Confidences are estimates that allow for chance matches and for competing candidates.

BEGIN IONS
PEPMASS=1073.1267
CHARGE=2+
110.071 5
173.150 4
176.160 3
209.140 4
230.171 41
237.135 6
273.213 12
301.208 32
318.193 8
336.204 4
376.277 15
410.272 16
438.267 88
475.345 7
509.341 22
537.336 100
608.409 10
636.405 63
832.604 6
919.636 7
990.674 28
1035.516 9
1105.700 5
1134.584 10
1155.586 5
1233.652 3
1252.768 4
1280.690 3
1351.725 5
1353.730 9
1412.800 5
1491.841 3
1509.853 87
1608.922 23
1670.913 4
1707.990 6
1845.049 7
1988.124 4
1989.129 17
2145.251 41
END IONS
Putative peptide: (+229.16)-AHVVPC(+57.02)FDASK(+229.16)VK(+229.16) 99%
Modified residues: a TMT 6/10/11-plex tag on the N-terminus, carbamidomethylation on C6, a TMT 6/10/11-plex tag on K11 and a TMT 6/10/11-plex tag on K13 | Elemental formula: C89[13C]12H164N21[15N]3O24S | Calculated monoisotopic mass: 2144.2385 Da | Precursor mass error: +0.2 ppm | Matched intensity: 90% | Backbone bonds with an ion: 12 of 12 | Taxon: Homo sapiens | Observed mass: 2144.239 Da | Order taken from the database: none
What each peak is: {"110.07": "imm H", "209.14": "internal HV-CO", "230.17": "whole tag", "237.14": "internal HV", "273.21": "a1", "301.21": "b1", "336.20": "internal HVV", "376.28": "y1", "410.27": "a2", "438.27": "b2", "475.35": "y2", "509.34": "a3", "537.34": "b3", "608.41": "a4", "636.41": "b4", "832.60": "y3", "919.64": "y4", "990.67": "y5", "1105.70": "y6", "1155.59": "b8", "1252.77": "y7", "1412.80": "y8", "1491.84": "y9-H2O", "1509.85": "y9", "1608.92": "y10", "1670.91": "b11", "1707.99": "y11", "1845.05": "y12", "2145.25": "parent"}

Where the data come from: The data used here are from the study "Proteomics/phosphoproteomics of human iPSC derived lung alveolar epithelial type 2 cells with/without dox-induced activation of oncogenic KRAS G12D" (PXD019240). The sample comes from Homo sapiens. The sample: strain: iPSC line with NKX2-1 GFP and SFTPC tdTomato reporters; material: iPSC-derived alveolar epithelial type 2 cells; genotype: doxycycline-inducible KRAS G12D in AAVS1; extract: whole proteome; tmt mix: doxycycline vs vehicle. Enzymatic digestion was performed using trypsin. Instrument: Q Exactive HF-X. Charge deconvolution was applied to those fragments whose charge was readable.